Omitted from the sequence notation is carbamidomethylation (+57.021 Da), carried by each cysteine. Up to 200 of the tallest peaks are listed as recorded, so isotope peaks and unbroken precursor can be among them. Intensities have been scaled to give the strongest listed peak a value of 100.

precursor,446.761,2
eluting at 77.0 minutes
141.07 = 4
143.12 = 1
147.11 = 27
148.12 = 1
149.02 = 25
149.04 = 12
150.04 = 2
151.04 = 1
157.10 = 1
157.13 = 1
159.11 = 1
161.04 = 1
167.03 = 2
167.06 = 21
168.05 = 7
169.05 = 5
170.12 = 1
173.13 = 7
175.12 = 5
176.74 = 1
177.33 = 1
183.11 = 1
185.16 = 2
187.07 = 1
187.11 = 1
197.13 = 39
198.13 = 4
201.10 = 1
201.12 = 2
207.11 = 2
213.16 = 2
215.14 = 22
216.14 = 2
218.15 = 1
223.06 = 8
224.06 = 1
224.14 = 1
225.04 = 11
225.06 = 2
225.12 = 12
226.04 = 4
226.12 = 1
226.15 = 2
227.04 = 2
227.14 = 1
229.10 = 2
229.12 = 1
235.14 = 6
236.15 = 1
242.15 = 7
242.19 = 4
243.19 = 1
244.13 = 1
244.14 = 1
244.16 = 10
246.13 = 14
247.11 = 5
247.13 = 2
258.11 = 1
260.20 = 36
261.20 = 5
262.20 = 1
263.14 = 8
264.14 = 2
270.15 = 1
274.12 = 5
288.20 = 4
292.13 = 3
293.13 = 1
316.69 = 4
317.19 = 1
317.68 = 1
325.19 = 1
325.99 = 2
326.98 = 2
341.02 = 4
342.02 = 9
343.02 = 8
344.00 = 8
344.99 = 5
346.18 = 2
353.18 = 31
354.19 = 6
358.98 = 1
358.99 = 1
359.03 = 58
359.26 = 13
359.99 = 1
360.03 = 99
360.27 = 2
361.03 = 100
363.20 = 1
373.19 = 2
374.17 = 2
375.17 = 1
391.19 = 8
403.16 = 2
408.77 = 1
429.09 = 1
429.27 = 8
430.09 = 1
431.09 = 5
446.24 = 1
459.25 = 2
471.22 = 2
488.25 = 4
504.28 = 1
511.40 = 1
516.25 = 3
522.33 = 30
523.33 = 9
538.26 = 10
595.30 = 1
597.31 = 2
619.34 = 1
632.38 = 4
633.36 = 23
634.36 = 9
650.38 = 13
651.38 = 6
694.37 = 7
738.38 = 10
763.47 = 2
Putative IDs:
  ELQYVLK (99%)
Mods: none | Chemical formula: C42H69N9O12 | Monoisotopic mass: 891.5066 Da | Order not fixed by the main ion series: none
Fragment assignments:
mz,ion
147.11,y_1
148.12,y_1 M+1
215.14,a_2
216.14,a_2 M+1
225.12,b_2-H2O
226.12,b_2-H2O M+1
242.19,y_2-H2O
243.19,y_2-H2O M+1
260.20,y_2
261.20,y_2 M+1
262.20,y_2 M+2
353.18,b_3-H2O
354.19,b_3-H2O M+1
359.26,y_3
360.27,y_3 M+1
504.28,int. LQYV
516.25,b_4-H2O
522.33,y_4
523.33,y_4 M+1
633.36,y_5-NH3
634.36,y_5-NH3 M+1
650.38,y_5
651.38,y_5 M+1
763.47,y_6

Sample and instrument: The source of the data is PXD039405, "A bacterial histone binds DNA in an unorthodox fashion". Sample conditions: organism: Bdellovibrio bacteriovorus; material: cells; extract: whole cell extract; method: Q Exactive, HCD, 120 min gradient. Proteins were digested with trypsin. The peptide ions were fragmented by HCD.